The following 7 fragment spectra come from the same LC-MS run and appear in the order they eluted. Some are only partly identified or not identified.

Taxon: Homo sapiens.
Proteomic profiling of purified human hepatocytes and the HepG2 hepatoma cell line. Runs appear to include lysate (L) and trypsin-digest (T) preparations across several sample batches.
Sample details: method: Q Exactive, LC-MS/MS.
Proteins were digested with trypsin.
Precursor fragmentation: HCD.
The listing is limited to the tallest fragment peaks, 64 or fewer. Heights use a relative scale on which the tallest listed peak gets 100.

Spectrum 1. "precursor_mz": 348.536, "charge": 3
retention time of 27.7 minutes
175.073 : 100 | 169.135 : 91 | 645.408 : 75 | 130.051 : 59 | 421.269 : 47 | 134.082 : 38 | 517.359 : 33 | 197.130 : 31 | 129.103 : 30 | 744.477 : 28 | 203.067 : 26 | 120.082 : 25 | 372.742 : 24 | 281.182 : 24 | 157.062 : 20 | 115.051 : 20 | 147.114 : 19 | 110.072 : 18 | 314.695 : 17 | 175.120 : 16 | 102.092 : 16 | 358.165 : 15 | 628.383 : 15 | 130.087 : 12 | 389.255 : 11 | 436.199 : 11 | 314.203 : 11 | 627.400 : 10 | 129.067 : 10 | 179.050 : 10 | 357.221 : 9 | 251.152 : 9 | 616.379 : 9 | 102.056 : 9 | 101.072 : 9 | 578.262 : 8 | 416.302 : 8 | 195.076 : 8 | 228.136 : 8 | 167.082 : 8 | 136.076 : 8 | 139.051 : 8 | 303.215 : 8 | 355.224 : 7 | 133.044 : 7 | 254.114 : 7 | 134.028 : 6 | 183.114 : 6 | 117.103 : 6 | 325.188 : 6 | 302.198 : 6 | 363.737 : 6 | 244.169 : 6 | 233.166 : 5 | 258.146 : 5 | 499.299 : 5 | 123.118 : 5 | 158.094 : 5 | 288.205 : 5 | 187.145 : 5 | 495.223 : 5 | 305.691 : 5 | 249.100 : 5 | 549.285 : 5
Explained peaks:
| m/z | ion |
|---|---|
| 147.114 | y1 +K |
| 303.215 | y2 +R |
| 416.302 | y3 +I |
| 645.408 | y5 +QT |
| 744.477 | y6 +V |
| 372.742 | y6^2 |
| 421.269 | y7^2 +P |
| 281.182 | y7^3 |
| 203.067 | b2 +DS |
| 129.103 | y1-18 |
| 130.087 | y1-17 |
| 627.400 | y5-18 |
| 628.383 | y5-17 |
| 314.203 | y5-18^2 |
| 314.695 | y5-17^2 |
| 363.737 | y6-18^2 |
| 175.073 | a2 |
| 325.188 | internal PVQ |
| 499.299 | internal QTIR |
| 101.072 | imm. Q |
Peptide call: DSPVQTIRK (0.99)
Modified residues: none | Calculated monoisotopic mass: 1042.5771 Da | Measured neutral mass: 1042.586 Da | Order taken from the database: D1-S2, Q5-T6

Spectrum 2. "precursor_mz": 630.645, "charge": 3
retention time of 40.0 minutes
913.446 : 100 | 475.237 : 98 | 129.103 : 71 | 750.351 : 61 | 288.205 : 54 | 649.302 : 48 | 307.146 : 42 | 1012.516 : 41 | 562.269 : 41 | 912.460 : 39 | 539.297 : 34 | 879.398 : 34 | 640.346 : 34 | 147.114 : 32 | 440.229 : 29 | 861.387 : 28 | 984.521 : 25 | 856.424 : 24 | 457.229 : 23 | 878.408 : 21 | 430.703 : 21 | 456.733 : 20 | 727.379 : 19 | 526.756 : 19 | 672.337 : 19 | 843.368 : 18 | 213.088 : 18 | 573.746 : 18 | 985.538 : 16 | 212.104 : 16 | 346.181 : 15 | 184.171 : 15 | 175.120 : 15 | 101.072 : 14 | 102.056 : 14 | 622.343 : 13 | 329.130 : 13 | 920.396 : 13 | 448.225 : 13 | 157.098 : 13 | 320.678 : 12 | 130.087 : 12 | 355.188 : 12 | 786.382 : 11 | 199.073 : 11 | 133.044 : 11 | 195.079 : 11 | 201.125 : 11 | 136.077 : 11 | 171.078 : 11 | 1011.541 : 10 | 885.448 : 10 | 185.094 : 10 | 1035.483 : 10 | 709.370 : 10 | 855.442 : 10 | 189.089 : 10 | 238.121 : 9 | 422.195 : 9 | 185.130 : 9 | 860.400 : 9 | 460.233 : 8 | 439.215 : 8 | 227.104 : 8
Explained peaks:
| m/z | ion |
|---|---|
| 147.114 | y1 +K |
| 307.146 | y2 +C(+57.02) |
| 475.237 | y4 +PA |
| 238.121 | y4^2 |
| 562.269 | y5 +S |
| 649.302 | y6 +S |
| 750.351 | y7 +T |
| 878.408 | y8 +Q |
| 440.229 | b4 |
| 539.297 | b5 +V |
| 640.346 | b6 +T |
| 320.678 | b6^2 |
| 727.379 | b7 +S |
| 856.424 | b8 +Q(+0.98) |
| 913.446 | b9 +G |
| 457.229 | b9^2 |
| 1012.516 | b10 +V |
| 129.103 | y1-18 |
| 130.087 | y1-17 |
| 860.400 | y8-18 |
| 861.387 | y8-17 |
| 430.703 | y8-18^2 |
| 212.104 | b4-17^2 |
| 709.370 | b7-18 |
| 355.188 | b7-18^2 |
| 448.225 | b9-18^2 |
| 885.448 | a9 |
| 984.521 | a10 |
| 157.098 | internal GV |
| 171.078 | internal TS-18 |
| 185.094 | internal SP |
| 189.089 | internal TS |
| 201.125 | internal VT |
| 227.104 | internal PE |
| 329.130 | internal PAC(+57.02) |
| 101.072 | imm. Q |
| 102.056 | imm. E |
| 133.044 | imm. C(cam) |
Peptide call: RGPEVTSQ(+0.98)GVQTSSPAC(+57.02)K (0.90) / RGPEVTSQGVQ(+0.98)TSSPAC(+57.02)K (0.10)
Modified residues: deamidation on Q8 and carbamidomethylation on C17 | Calculated monoisotopic mass: 1888.8949 Da | Measured neutral mass: 1888.913 Da | Order taken from the database: R1-E4, P15-A16

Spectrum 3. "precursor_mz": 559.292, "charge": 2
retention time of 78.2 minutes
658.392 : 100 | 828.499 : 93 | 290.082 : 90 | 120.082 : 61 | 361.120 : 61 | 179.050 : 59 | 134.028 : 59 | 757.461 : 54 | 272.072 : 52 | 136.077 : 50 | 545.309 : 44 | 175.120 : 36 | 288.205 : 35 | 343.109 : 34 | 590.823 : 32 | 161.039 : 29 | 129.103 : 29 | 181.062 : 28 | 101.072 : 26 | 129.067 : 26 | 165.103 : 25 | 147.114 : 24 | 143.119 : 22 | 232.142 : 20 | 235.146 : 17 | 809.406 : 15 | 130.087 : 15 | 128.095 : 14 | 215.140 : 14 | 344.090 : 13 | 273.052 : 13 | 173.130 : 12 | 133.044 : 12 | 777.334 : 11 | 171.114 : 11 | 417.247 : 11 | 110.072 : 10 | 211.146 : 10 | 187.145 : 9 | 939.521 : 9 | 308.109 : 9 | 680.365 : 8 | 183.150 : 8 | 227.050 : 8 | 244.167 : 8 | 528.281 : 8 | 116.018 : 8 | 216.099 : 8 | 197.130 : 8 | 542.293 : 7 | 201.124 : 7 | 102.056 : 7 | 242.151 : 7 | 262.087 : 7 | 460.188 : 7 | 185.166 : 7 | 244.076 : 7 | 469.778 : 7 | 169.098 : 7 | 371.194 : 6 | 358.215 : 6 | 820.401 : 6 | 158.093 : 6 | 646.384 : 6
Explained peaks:
| m/z | ion |
|---|---|
| 175.120 | y1 +R |
| 288.205 | y2 +L |
| 417.247 | y3 +E |
| 545.309 | y4 +Q |
| 658.392 | y5 +I |
| 757.461 | y6 +V |
| 828.499 | y7 +A |
| 290.082 | b2 +C(+57.02)Q(+0.98) |
| 361.120 | b3 +A |
| 460.188 | b4 +V |
| 158.093 | y1-17 |
| 528.281 | y4-17 |
| 272.072 | b2-18 |
| 273.052 | b2-17 |
| 343.109 | b3-18 |
| 344.090 | b3-17 |
| 133.044 | a1 |
| 262.087 | a2 |
| 143.119 | internal AV-28 |
| 171.114 | internal AV |
| 242.151 | internal IQ |
| 371.194 | internal IQE |
| 101.072 | imm. Q |
| 102.056 | imm. E |
Peptide call: C(+57.02)Q(+0.98)AVIQELR (0.99)
Modified residues: carbamidomethylation on C1 and deamidation on Q2 | Calculated monoisotopic mass: 1116.5597 Da | Measured neutral mass: 1116.569 Da | Order taken from the database: C1-Q2

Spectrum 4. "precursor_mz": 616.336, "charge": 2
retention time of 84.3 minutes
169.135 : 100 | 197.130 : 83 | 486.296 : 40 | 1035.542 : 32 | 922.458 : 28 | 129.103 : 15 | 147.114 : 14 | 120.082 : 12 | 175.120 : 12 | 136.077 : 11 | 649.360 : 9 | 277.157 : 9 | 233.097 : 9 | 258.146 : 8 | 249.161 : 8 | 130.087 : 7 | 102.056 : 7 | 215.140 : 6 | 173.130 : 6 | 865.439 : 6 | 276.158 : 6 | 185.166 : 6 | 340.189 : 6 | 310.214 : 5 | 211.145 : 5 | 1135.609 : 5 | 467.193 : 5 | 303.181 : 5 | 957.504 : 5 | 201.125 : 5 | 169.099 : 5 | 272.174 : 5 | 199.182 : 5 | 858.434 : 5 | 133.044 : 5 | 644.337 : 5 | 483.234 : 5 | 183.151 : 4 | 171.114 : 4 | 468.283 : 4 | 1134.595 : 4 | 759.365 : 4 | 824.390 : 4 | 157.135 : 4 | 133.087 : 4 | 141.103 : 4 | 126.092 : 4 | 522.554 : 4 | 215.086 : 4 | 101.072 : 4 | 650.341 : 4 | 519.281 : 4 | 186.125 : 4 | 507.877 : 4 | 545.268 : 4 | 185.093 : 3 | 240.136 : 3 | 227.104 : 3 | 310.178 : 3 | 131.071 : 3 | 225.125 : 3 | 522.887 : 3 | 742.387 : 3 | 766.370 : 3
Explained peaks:
| m/z | ion |
|---|---|
| 147.114 | y1 +K |
| 276.158 | y2 +E |
| 486.296 | y4 +PL |
| 649.360 | y5 +Y |
| 865.439 | y7 +SQ(+0.98) |
| 922.458 | y8 +G |
| 1035.542 | y9 +I |
| 197.130 | b2 +PV |
| 310.214 | b3 +I |
| 129.103 | y1-18 |
| 130.087 | y1-17 |
| 258.146 | y2-18 |
| 468.283 | y4-18 |
| 169.135 | a2 |
| 171.114 | internal IG |
| 183.151 | internal PL-28 |
| 211.145 | internal PL |
| 340.189 | internal PLE |
| 102.056 | imm. E |
| 136.077 | imm. Y |
Peptide call: PVIGSQ(+0.98)YPLEK (0.99)
Modified residues: deamidation on Q6 | Calculated monoisotopic mass: 1230.6496 Da | Measured neutral mass: 1230.657 Da | Order taken from the database: P1-V2, S5-Q6, P8-L9

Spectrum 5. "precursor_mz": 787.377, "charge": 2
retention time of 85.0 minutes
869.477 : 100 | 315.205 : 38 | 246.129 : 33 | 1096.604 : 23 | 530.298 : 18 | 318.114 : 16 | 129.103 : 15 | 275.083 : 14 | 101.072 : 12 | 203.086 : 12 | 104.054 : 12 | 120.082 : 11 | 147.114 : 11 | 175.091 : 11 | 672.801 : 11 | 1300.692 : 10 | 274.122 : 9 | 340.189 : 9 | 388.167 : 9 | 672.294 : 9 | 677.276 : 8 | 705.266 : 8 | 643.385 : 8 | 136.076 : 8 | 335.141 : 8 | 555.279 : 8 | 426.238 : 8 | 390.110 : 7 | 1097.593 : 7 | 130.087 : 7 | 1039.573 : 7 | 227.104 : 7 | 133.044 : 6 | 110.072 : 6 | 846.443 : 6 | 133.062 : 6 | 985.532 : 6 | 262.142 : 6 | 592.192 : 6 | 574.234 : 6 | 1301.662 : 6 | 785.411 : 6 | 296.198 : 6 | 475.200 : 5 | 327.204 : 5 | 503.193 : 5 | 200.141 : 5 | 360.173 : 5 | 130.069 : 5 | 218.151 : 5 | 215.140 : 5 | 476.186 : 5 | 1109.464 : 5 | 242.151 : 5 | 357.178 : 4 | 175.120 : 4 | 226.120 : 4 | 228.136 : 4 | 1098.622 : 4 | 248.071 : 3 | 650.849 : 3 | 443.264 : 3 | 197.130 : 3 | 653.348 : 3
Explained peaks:
| m/z | ion |
|---|---|
| 147.114 | y1 +K |
| 218.151 | y2 +A |
| 315.205 | y3 +P |
| 443.264 | y4 +Q |
| 530.298 | y5 +S |
| 643.385 | y6 +I |
| 869.477 | y8 +PQ(+0.98) |
| 1096.604 | y11 +GGL |
| 203.086 | b2 +MA |
| 318.114 | b3 +D |
| 592.192 | b6 +C(+57.02)GG |
| 129.103 | y1-18 |
| 130.087 | y1-17 |
| 200.141 | y2-18 |
| 426.238 | y4-17 |
| 175.091 | a2 |
| 226.120 | internal QP |
| 227.104 | internal PQ(+0.98) |
| 228.136 | internal GGL |
| 275.083 | internal C(+57.02)GG |
| 340.189 | internal LPQ(+0.98) |
| 388.167 | internal C(+57.02)GGL |
| 390.110 | internal DC(+57.02)GG |
| 555.279 | internal PQ(+0.98)ISQ |
| 101.072 | imm. Q |
| 104.054 | imm. M |
| 133.044 | imm. C(cam) |
Peptide call: MADC(+57.02)GGLPQ(+0.98)ISQPAK (0.99)
Modified residues: carbamidomethylation on C4 and deamidation on Q9 | Calculated monoisotopic mass: 1572.7276 Da | Measured neutral mass: 1572.739 Da | Order taken from the database: M1-A2, P8-Q9

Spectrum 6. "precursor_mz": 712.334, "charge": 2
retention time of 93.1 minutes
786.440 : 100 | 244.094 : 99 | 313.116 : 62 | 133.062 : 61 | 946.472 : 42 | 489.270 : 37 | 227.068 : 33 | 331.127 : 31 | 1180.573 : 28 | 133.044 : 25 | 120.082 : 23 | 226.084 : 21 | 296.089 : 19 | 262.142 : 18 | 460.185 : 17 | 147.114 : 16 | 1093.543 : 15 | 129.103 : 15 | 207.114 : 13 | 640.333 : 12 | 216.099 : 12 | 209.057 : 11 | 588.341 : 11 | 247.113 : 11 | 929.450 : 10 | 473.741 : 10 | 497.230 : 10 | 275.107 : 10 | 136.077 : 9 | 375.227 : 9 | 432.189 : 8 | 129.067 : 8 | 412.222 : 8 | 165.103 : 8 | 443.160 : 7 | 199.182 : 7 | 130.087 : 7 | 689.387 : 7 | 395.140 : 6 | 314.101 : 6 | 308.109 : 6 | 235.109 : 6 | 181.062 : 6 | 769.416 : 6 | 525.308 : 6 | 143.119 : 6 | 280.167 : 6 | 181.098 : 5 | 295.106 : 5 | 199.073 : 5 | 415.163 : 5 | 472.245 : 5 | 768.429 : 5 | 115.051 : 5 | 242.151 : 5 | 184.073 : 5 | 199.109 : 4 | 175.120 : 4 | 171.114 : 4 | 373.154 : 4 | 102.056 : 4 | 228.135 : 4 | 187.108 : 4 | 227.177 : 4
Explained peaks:
| m/z | ion |
|---|---|
| 147.114 | y1 +K |
| 262.142 | y2 +D |
| 375.227 | y3 +L |
| 489.270 | y4 +N |
| 588.341 | y5 +V |
| 689.387 | y6 +T |
| 786.440 | y7 +P |
| 946.472 | y8 +C(+57.02) |
| 473.741 | y8^2 |
| 1093.543 | y9 +F |
| 1180.573 | y10 +S |
| 244.094 | b2 +N(+0.98)Q |
| 331.127 | b3 +S |
| 129.103 | y1-18 |
| 130.087 | y1-17 |
| 472.245 | y4-17 |
| 768.429 | y7-18 |
| 769.416 | y7-17 |
| 929.450 | y8-17 |
| 226.084 | b2-18 |
| 227.068 | b2-17 |
| 313.116 | b3-18 |
| 314.101 | b3-17 |
| 460.185 | b4-18 |
| 216.099 | a2 |
| 171.114 | internal PT-28 |
| 181.098 | internal PT-18 |
| 199.109 | internal PT |
| 207.114 | internal SF-28 |
| 228.135 | internal NL |
| 235.109 | internal SF |
| 308.109 | internal FC(+57.02) |
| 395.140 | internal SFC(+57.02) |
| 412.222 | internal PTVN |
| 525.308 | internal PTVNL |
| 640.333 | internal PTVNLD |
| 120.082 | imm. F |
| 133.044 | imm. C(cam) |
Peptide call: N(+0.98)QSFC(+57.02)PTVNLDK (0.80) / NQ(+0.98)SFC(+57.02)PTVNLDK (0.20)
Measured neutral mass: 1422.653 Da

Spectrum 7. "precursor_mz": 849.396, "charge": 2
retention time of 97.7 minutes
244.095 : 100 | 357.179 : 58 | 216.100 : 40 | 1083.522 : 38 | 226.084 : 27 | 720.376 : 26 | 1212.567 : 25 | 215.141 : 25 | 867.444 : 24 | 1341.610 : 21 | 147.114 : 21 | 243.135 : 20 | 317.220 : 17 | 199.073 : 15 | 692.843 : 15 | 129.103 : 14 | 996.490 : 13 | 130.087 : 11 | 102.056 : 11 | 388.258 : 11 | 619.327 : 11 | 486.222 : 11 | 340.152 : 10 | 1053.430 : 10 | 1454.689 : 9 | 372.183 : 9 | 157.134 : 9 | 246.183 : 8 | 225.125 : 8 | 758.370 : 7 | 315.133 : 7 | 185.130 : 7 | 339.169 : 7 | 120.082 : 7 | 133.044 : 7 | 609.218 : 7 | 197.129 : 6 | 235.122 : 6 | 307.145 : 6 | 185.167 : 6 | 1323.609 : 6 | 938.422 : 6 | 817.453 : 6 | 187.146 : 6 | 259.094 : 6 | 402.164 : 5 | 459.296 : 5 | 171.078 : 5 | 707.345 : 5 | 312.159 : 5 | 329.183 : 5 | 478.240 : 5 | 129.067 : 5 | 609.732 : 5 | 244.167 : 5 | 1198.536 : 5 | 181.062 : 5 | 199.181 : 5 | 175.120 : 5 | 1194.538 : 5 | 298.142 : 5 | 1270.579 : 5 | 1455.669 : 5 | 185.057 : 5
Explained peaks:
| m/z | ion |
|---|---|
| 147.114 | y1 +K |
| 246.183 | y2 +V |
| 317.220 | y3 +A |
| 388.258 | y4 +A |
| 459.296 | y5 +A |
| 619.327 | y6 +C(+57.02) |
| 720.376 | y7 +T |
| 867.444 | y8 +F |
| 996.490 | y9 +E |
| 1083.522 | y10 +S |
| 1212.567 | y11 +E |
| 1341.610 | y12 +E |
| 1454.689 | y13 +L |
| 244.095 | b2 +N(+0.98)Q |
| 357.179 | b3 +L |
| 486.222 | b4 +E |
| 129.103 | y1-18 |
| 130.087 | y1-17 |
| 1323.609 | y12-18 |
| 226.084 | b2-18 |
| 339.169 | b3-18 |
| 340.152 | b3-17 |
| 216.100 | a2 |
| 329.183 | a3 |
| 215.141 | internal LE-28 |
| 225.125 | internal LE-18 |
| 243.135 | internal LE |
| 259.094 | internal EE |
| 102.056 | imm. E |
| 120.082 | imm. F |
| 133.044 | imm. C(cam) |
Peptide call: N(+0.98)QLEESEFTC(+57.02)AAAVK (0.55) / NQ(+0.98)LEESEFTC(+57.02)AAAVK (0.40)
Measured neutral mass: 1696.777 Da